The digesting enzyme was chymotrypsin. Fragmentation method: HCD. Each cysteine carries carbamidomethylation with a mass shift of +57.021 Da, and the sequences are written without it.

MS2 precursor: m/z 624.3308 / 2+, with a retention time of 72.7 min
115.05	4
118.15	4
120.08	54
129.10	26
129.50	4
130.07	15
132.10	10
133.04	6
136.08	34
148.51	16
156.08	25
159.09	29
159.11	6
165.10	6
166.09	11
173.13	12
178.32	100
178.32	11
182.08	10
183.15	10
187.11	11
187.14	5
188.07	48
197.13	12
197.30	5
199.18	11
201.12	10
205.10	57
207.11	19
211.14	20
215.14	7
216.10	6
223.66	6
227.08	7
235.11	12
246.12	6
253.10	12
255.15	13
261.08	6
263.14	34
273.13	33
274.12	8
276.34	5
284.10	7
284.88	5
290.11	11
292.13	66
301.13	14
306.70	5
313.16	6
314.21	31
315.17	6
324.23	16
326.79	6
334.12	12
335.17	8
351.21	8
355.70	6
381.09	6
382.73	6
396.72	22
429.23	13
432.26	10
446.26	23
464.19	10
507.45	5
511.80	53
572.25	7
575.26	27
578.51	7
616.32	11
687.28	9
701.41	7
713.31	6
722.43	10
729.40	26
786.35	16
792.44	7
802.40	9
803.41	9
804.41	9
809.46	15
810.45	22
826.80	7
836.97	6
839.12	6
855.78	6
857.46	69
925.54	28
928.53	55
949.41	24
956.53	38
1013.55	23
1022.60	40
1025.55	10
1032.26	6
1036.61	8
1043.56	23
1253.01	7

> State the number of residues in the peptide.
Its length is 10 residues.

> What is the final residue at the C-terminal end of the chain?
Tryptophan (W)

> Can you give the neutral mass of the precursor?
Result 1246.647 Da; calc: (m/z − 1.00728) × 2.

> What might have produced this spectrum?
FSPRQIQVSW (0.99)

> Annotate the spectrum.
120.08 is imm(F) | 159.09 is imm(W) | 205.10 is y1 | 207.11 is a2 | 235.11 is b2 | 274.12 is y2-H2O | 292.13 is y2 | 315.17 is int. QVS | 429.23 is b7++ | 616.32 is b5 | 701.41 is a6 | 722.43 is int. PRQIQV | 729.40 is b6 | 857.46 is b7 | 928.53 is a8 | 956.53 is b8 | 1013.55 is y8 | 1025.55 is b9-H2O | 1043.56 is b9

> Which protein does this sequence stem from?
Immunoglobulin heavy constant mu (IGHM, P01871), residues 139 to 148.